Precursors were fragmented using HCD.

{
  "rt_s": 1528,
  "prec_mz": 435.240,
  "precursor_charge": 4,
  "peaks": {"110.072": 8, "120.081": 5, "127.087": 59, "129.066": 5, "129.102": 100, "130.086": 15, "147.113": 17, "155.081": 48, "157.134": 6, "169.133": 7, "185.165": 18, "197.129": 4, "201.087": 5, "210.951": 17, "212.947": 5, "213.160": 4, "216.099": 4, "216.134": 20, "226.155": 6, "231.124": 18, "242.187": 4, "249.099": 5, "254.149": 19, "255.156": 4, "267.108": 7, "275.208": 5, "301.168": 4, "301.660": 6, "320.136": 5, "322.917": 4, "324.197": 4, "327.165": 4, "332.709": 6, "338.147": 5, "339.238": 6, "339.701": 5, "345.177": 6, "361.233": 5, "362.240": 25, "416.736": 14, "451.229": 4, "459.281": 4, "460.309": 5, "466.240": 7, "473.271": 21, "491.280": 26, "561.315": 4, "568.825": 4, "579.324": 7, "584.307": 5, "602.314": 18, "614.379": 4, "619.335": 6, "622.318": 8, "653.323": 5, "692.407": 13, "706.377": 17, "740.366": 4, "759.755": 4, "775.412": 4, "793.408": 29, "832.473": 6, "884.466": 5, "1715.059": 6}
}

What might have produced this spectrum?
GPVLKHEAISSQESKK
How sure: fairly confident

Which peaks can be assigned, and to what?
m/z 110.072: immonium H
m/z 127.087: a2
m/z 129.102: y1-H2O
m/z 130.086: y1-NH3
m/z 147.113: y1
m/z 155.081: b2
m/z 169.133: internal PV-CO
m/z 185.165: internal VL-CO
m/z 197.129: internal PV
m/z 201.087: internal EA
m/z 213.160: internal VL
m/z 216.099: internal SQ
m/z 216.134: internal SK
m/z 226.155: a3
m/z 242.187: internal LK
m/z 249.099: internal HE-H2O
m/z 254.149: b3
m/z 267.108: internal HE
m/z 275.208: y2
m/z 301.168: y5-H2O(2+)
m/z 301.660: y5-NH3(2+)
m/z 320.136: internal HEA-H2O
m/z 338.147: internal HEA
m/z 345.177: y6-NH3(2+)
m/z 362.240: y3
m/z 416.736: b8(2+)
m/z 451.229: internal HEAI
m/z 466.240: internal KHEA
m/z 473.271: b9(2+)
m/z 491.280: y4
m/z 602.314: y5-NH3
m/z 614.379: b6-H2O
m/z 619.335: y5
m/z 622.318: y11(2+)
m/z 706.377: y6
m/z 793.408: y7
m/z 832.473: b8

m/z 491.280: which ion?
The peak at m/z 491.280 is y4: the last 4 residues (ESKK), charge 1+.

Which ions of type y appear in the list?
y1, y2, y3, y4, y5, y6, y7 and y11.